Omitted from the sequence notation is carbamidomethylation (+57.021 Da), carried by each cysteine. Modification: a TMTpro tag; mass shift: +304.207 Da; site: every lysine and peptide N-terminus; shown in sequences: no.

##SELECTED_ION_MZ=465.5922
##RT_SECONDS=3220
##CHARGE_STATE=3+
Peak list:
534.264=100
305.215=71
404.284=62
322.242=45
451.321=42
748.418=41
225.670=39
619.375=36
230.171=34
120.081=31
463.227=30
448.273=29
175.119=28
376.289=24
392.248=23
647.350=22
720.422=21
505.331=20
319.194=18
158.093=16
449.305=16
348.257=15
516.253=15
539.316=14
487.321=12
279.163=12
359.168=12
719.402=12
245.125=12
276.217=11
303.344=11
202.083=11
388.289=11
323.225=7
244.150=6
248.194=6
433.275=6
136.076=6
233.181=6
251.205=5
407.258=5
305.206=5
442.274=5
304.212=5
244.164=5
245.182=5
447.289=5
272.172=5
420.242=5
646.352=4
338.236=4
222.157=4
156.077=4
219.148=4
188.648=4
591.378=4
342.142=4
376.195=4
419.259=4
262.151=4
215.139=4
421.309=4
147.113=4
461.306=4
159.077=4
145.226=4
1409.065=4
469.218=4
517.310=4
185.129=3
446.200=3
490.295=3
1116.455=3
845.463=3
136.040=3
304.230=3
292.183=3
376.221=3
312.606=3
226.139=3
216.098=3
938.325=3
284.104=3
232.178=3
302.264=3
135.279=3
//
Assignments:
158.09	y1-17
175.12	y1
245.13	y2-17
262.15	y2
305.22	cleaved tag
359.17	y3-17
376.20	y3
376.29	a1
404.28	b1
446.20	y4-17
463.23	y4
487.32	b2-18
505.33	b2
516.25	y5-18
534.26	y5
591.38	a3
619.38	b3
647.35	y6
720.42	a4
748.42	b4
Interpretation: VTNEIASNSR, almost certain, 99%
Mods: only the fixed ones | Molecular formula: C51[13C]7H100N16[15N]2O21 | Monoisotopic mass: 1393.7486 Da | Mass error: +4.4 ppm | Explained intensity: 48% | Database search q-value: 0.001 | Residues the ladder does not order: none

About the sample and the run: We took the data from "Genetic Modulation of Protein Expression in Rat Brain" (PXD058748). The sample was obtained from Rattus norvegicus. Experimental condition: material: whole brain. The proteins were cleaved with trypsin. Measured on Orbitrap Fusion (HCD).